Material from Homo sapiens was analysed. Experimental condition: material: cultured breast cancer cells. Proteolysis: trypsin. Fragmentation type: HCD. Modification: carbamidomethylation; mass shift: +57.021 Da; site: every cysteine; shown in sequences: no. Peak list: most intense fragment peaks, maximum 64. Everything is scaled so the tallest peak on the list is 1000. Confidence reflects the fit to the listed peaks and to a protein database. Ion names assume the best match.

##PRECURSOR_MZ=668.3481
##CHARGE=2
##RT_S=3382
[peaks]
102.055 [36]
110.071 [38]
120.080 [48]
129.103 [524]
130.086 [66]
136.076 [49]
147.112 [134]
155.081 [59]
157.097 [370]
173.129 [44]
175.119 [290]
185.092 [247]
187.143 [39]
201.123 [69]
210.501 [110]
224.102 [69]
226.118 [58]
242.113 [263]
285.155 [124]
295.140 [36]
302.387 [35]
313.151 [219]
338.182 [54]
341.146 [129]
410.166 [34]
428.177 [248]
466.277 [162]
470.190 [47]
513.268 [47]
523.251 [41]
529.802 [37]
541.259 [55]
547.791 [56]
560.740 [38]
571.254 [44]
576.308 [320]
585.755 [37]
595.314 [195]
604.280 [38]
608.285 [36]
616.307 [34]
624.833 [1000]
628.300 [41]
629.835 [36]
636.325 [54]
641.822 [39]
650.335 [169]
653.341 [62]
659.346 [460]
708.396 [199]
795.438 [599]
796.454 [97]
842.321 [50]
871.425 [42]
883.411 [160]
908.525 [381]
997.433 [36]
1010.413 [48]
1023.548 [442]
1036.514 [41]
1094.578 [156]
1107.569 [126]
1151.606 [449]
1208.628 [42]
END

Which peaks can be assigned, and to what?
624.833: y11(2+); 795.438: y6; 659.346: precursor-18(2+); 1151.606: y10; 1023.548: y8; 908.525: y7; 157.097: a2; 576.308: y10(2+); 175.119: y1; 242.113: b3; 428.177: b5; 185.092: b2; 313.151: b4; 708.396: y5; 595.314: y4; 466.277: y3; 1094.578: y9; 341.146: internal-PGAD; 285.155: a4; 201.123: internal-LS; 224.102: b3-18; 155.081: internal-PG; 226.118: internal-PGA; 547.791: y9(2+); 541.259: b6; 338.182: y2; 136.076: imm(Y); 513.268: a6; 173.129: internal-LS-28; 523.251: b6-18; 628.300: b7; 102.055: imm(E); 295.140: b4-18; 410.166: b5-18

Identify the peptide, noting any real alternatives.
SPGADLSLEKYR [0.99]